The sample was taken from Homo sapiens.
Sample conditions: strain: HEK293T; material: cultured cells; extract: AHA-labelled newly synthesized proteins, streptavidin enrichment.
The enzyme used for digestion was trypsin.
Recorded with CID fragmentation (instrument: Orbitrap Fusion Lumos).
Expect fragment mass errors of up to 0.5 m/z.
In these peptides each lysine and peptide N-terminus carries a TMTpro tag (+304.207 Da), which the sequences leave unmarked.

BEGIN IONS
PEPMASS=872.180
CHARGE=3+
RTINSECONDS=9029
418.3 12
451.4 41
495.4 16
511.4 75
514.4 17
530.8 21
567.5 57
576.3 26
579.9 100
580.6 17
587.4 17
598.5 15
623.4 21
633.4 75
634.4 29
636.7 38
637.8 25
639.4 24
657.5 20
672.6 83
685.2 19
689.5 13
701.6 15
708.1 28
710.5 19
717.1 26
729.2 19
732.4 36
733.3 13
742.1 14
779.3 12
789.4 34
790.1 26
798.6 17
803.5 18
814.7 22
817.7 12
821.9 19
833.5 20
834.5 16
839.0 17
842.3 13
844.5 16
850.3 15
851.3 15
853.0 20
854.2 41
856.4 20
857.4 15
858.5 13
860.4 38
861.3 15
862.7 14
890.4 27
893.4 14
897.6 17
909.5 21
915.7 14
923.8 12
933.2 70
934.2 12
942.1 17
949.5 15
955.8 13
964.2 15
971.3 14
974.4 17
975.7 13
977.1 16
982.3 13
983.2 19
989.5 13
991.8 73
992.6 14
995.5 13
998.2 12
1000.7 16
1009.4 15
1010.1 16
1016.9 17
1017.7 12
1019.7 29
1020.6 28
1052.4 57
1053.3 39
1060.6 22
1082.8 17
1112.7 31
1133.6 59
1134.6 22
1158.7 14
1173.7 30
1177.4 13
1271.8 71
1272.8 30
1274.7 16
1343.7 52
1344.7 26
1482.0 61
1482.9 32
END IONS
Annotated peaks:
m/z 418.3: b1
m/z 511.4: y5
m/z 567.5: y13++
m/z 639.4: y7
m/z 672.6: y15++
m/z 701.6: b4
m/z 710.5: y8
m/z 729.2: y16++
m/z 790.1: b12++
m/z 814.7: b5
m/z 833.5: b13++
m/z 897.6: b6-H2O
m/z 915.7: b6
m/z 949.5: y11
m/z 1133.6: y13
m/z 1134.6: y13 iso1
m/z 1158.7: b8
m/z 1271.8: b9
m/z 1272.8: b9 iso1
m/z 1343.7: y15
m/z 1344.7: y15 iso1
m/z 1482.0: b11
m/z 1482.9: b11 iso1
Interpretation: LLGLLTNELPLPSPAAAGAPPAAR, secure
Mods: only the fixed ones; Molecular formula: C113[13C]7H201N29[15N]2O33; Calculated monoisotopic mass: 2613.5179 Da; Intensity explained: 31%; Bonds covered: 12 of 23; Source protein: Iron-sulfur cluster assembly factor IBA57, mitochondrial (IBA57, Q5T440); Residues: 70-93; Observed mass: 2613.518 Da